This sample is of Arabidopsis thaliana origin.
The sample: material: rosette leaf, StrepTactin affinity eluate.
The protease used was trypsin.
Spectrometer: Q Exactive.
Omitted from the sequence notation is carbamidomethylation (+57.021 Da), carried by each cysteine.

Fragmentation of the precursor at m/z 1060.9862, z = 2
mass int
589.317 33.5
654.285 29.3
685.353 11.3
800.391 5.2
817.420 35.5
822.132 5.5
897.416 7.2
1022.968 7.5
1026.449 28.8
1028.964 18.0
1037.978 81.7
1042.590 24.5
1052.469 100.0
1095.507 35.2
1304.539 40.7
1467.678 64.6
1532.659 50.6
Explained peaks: y5 (654.285), y7 (897.416), y8 (1026.449), y10 (1304.539), y12 (1532.659), b7 (817.420), b9 (1095.507), b12 (1467.678), b7-NH3 (800.391), precursor-NH3²⁺ (1052.469)
Peptide call: RIGFDLDYDEKDS[+27.9949]SYNR
Est. probability: 0.20
Other candidates: RIGFDLDYDEKDSS[+27.9949]YNR, 0.20
Positional isomers that this scan does not fully resolve.
Neutral mass: 2119.958 Da